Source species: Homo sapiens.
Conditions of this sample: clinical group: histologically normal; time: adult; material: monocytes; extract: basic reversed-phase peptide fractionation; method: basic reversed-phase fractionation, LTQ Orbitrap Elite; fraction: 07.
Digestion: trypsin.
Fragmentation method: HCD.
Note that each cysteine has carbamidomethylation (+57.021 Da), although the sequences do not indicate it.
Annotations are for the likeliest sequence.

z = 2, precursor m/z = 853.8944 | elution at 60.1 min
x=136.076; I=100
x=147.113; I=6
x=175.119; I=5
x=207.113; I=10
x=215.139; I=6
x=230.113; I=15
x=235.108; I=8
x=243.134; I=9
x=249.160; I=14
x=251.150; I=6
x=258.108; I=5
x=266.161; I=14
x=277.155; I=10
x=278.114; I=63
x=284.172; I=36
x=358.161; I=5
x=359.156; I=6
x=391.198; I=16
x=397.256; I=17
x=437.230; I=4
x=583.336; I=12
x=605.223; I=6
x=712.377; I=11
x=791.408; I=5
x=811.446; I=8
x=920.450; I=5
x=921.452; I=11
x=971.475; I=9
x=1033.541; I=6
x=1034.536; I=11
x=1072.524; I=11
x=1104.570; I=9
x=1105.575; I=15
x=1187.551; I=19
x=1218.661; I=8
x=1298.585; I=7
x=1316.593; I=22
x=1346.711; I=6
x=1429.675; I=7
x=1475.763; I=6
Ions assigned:
| m/z | ion |
|---|---|
| 147.113 | y1 +K |
| 284.172 | y2 +H |
| 397.256 | y3 +L |
| 583.336 | y4 +W |
| 712.377 | y5 +E |
| 811.446 | y6 +V |
| 971.475 | y7 +C |
| 1072.524 | y8 +T |
| 1187.551 | y9 +D |
| 1316.593 | y10 +E |
| 1429.675 | y11 +L |
| 278.114 | b2 +(carb)-AY |
| 391.198 | b3 +L |
| 266.161 | y2-H2O |
| 1298.585 | y10-H2O |
| 215.139 | int. LE-CO |
| 243.134 | int. LE |
| 249.160 | int. YL-CO |
| 251.150 | int. LH |
| 277.155 | int. YL |
| 358.161 | int. LED |
| 437.230 | int. WLH |
| 136.076 | Y immonium |
Matches: {"(carb)-AYLEDTCVEWLHK": "99%"}
Molecular formula: C76H111N19O24S
Monoisotopic mass: 1705.7770 Da
Explained intensity: 75%
From protein: HLA class I histocompatibility antigen, alpha chain E (HLA-E, P13747)
Organism: Homo sapiens
Precursor neutral mass: 1705.774 Da
Residues whose order the peaks leave open: A1-Y2